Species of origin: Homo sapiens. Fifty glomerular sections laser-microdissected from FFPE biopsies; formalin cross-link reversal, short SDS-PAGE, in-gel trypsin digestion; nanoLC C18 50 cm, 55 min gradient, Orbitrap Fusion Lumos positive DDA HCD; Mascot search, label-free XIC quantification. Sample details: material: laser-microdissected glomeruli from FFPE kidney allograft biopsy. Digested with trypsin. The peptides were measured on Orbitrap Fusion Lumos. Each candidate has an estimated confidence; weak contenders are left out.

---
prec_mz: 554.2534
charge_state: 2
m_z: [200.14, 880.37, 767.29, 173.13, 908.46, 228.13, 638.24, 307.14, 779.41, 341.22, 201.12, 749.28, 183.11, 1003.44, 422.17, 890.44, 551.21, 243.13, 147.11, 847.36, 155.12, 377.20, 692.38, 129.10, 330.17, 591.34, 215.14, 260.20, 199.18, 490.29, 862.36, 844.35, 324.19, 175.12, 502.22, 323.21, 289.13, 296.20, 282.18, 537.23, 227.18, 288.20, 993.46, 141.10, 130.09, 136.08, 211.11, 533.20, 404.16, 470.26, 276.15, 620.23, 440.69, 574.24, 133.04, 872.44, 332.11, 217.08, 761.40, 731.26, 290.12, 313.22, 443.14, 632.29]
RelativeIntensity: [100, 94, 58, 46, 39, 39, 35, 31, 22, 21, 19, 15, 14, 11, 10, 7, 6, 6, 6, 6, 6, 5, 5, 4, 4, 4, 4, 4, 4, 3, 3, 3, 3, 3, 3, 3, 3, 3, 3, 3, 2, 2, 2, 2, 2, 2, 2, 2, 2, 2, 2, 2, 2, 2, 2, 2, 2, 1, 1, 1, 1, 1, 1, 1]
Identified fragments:
y1: 147.11
y2: 307.14
y3: 422.17
y4: 551.21
y5: 638.24
y6: 767.29
y7: 880.37
y7++: 440.69
y8: 993.46
b2: 228.13
b3: 341.22
b4: 470.26
y1-H2O: 129.10
y1-NH3: 130.09
y2-H2O: 289.13
y2-NH3: 290.12
y3-H2O: 404.16
y4-H2O: 533.20
y5-H2O: 620.23
y6-H2O: 749.28
y7-H2O: 862.36
b2-NH3: 211.11
b3-H2O: 323.21
b3-NH3: 324.19
a2: 200.14
a3: 313.22
internal-LL-CO: 199.18
internal-LE-CO: 215.14
internal-ES: 217.08
internal-LL: 227.18
internal-LE: 243.13
internal-LES: 330.17
internal-SED: 332.11
immonium C(cam): 133.04
Top candidate: NLLESEDC(cam)K [0.99]
Modified residues: carbamidomethylation on C8
Precursor mass error: +0.8 ppm
Bonds covered: 8 of 8
Residues the ladder does not order: none